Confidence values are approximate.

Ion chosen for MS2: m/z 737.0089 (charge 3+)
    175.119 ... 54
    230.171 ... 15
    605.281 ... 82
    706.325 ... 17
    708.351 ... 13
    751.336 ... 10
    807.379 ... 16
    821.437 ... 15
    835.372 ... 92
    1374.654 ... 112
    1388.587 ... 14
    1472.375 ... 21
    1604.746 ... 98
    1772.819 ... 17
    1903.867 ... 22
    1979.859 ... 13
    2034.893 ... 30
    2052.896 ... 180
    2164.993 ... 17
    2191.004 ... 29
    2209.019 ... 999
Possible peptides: not identified
Observed mass: 2208.005 Da

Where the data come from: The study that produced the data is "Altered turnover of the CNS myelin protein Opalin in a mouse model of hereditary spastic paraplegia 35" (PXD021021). This one is from Mus musculus. Experimental condition: material: brain myelin; mixed conditions: wild type and FA2H knockout at 6, 13 and 17 months. Proteolysis: trypsin. The spectra were recorded on LTQ Orbitrap Velos. Charge deconvolution was applied to those fragments whose charge was readable.